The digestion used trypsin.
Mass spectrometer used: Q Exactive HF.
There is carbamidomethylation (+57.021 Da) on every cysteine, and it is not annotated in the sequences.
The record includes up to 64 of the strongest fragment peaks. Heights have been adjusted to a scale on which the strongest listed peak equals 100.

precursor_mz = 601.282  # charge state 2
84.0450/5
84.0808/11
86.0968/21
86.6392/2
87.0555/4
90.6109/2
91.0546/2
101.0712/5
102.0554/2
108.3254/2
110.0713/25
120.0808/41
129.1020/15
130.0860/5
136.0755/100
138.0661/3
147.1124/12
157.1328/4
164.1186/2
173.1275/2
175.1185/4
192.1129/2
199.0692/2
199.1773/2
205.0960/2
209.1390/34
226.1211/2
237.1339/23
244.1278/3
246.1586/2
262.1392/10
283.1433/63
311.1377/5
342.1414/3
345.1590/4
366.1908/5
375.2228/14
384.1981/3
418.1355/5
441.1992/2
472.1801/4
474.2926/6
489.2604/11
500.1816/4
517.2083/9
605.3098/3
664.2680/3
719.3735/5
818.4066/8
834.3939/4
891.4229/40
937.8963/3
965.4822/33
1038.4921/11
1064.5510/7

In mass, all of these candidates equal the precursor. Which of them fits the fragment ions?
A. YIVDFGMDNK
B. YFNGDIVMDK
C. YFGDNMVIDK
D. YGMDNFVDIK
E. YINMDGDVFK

C fits best. Totals of matched b and y ions: 2 for A, 5 for B, 9 for C, 4 for D and 2 for E.

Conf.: 0.99
Identified fragments:
- imm. K-NH3, 84.0808
- imm. L/I, 86.0968
- imm. N, 87.0555
- imm. F, 120.0808
- y(1)-H2O, 129.1020
- y(1)-NH3, 130.0860
- imm. Y, 136.0755
- y(1), 147.1124
- int. FG, 205.0960
- y(2)-H2O, 244.1278
- y(2), 262.1392
- a(2), 283.1433
- b(2), 311.1377
- int. NMV, 345.1590
- y(3), 375.2228
- int. GDNM, 418.1355
- y(4), 474.2926
- y(6), 719.3735
- y(7), 834.3939
- y(8), 891.4229
- y(9), 1038.4921